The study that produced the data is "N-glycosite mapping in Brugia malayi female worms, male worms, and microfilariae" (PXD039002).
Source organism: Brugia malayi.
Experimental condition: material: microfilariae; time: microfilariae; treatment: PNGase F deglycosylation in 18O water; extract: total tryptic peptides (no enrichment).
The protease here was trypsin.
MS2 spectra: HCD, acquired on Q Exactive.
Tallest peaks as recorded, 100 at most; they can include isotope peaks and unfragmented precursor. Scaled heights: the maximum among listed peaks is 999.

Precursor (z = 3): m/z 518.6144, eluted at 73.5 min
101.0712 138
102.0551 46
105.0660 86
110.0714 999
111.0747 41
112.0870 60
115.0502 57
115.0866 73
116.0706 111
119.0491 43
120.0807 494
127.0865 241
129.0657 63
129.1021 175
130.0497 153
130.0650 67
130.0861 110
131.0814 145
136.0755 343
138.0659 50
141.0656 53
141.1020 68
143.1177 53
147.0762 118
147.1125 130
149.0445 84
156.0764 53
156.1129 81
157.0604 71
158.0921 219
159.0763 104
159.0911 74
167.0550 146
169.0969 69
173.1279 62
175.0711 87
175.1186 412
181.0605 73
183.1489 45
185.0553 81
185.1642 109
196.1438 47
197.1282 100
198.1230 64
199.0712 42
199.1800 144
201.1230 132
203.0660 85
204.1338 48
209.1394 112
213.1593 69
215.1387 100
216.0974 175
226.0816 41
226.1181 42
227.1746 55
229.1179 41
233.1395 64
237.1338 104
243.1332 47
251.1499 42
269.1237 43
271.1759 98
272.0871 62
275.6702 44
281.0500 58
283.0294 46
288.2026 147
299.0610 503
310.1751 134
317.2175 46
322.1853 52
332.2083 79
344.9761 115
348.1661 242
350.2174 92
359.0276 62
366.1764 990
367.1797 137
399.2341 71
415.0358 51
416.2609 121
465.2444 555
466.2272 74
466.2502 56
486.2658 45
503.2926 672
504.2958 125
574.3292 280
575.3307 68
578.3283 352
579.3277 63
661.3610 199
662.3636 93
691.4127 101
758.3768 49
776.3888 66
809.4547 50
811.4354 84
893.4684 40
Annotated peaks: y1 175.1186, y2 288.2026, y3 416.2609, y4 503.2926, y5 574.3292, y6 661.3610, y7 776.3888, b2 229.1179, b3 366.1764, b4 465.2444, b5 578.3283, b6 691.4127, b8 893.4684, y1-NH3 158.0921, y2-NH3 271.1759, y3-NH3 399.2341, y4-NH3 486.2658, y7-H2O 758.3768, b3-H2O 348.1661, a2 201.1230, SA-CO internal 131.0814, SA-H2O internal 141.0656, SA internal 159.0763, SD-CO internal 175.0711, SD-H2O internal 185.0553, VI-CO internal 185.1642, IL-CO internal 199.1800, SD internal 203.0660, HV-CO internal 209.1394, VI internal 213.1593, SQ internal 216.0974, IL internal 227.1746, HV internal 237.1338, LH internal 251.1499, LHV internal 350.2174, immonium Q 101.0712, immonium H 110.0714, immonium R-NH3 112.0870, immonium H M+1 111.0747, b3 M+1 367.1797, b4 M+1 466.2502, y4 M+1 504.2958, y5 M+1 575.3307, b5 M+1 579.3277, y6 M+1 662.3636
Matches:
* DLHVILSDSASQLR [99%]
Mods: none | Calculated mass: 1552.8209 Da | Share of listed intensity explained: 60% | Backbone bonds with an ion: 12 of 13 | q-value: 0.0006 | Observed mass: 1552.821 Da